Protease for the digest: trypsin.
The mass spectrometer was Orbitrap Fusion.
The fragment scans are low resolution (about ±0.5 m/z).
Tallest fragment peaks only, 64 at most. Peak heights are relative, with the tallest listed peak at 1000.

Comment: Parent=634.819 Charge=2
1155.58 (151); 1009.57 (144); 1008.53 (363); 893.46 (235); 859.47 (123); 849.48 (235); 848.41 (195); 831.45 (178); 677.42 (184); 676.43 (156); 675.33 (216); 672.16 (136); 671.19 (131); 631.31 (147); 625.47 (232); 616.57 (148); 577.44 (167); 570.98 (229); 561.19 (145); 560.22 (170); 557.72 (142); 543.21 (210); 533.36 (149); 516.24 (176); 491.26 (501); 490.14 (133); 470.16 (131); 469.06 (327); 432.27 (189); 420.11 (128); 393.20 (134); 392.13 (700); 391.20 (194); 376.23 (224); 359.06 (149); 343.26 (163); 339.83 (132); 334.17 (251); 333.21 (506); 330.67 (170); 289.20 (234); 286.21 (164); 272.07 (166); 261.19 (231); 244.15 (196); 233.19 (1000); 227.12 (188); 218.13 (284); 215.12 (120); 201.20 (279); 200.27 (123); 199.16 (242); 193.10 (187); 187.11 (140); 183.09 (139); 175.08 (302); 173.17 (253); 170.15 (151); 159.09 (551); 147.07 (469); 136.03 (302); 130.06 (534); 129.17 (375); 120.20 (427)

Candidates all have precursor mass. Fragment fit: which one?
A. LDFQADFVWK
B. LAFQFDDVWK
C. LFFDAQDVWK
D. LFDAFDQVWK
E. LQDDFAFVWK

Answer D: LFDAFDQVWK.

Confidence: 0.99
Peak annotations: 120.20 -> imm(F) | 129.17 -> y1-H2O | 130.06 -> y1-NH3 | 147.07 -> y1 | 159.09 -> imm(W) | 233.19 -> a2 | 261.19 -> b2 | 333.21 -> y2 | 376.23 -> b3 | 432.27 -> y3 | 560.22 -> y4 | 675.33 -> y5 | 893.46 -> y7 | 1008.53 -> y8 | 1009.57 -> y8 iso1 | 1155.58 -> y9